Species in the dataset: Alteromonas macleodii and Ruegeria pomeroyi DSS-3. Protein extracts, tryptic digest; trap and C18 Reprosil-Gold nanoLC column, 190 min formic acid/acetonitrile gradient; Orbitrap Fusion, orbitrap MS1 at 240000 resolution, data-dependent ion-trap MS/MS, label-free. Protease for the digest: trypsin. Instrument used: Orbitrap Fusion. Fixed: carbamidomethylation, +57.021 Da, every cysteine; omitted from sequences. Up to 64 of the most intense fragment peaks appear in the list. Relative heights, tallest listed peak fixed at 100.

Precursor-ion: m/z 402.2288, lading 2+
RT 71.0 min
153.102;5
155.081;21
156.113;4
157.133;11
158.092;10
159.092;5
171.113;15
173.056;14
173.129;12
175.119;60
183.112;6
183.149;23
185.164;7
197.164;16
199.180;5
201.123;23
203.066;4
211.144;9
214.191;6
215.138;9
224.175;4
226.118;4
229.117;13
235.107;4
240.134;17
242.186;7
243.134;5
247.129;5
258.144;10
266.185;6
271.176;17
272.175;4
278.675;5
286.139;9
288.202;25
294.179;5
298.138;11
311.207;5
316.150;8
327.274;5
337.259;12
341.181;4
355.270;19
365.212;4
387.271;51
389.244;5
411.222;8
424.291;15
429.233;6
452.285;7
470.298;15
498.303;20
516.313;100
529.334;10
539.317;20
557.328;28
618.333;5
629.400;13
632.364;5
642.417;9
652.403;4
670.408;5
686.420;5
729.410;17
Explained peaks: {"557.328": "b_5", "539.317": "b_5-H2O", "355.270": "b_3", "470.298": "b_4", "229.117": "y_2-H2O", "337.259": "b_3-H2O", "529.334": "a_5", "642.417": "a_6", "316.150": "y_3-H2O", "242.186": "b_2", "452.285": "b_4-H2O", "214.191": "a_2", "327.274": "a_3", "670.408": "b_6", "247.129": "y_2", "224.175": "b_2-H2O", "652.403": "b_6-H2O"}
ID: KLLDSLD
Probability: 90%
Mods: none
Elemental formula: C35H62N8O13
Calculated monoisotopic mass: 802.4436 Da
Mass error: -0.7 ppm
Share of listed intensity explained: 21%
Backbone bonds with an ion: 5 of 6
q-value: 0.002
Another precursor seems to contribute: DGLEVLR (2+, m/z 401.23): b_2 173.056, y_1 175.119, b_3 286.139, y_2 288.202, y_3 387.271, y_4 516.313, y_5 629.400, y_6 686.420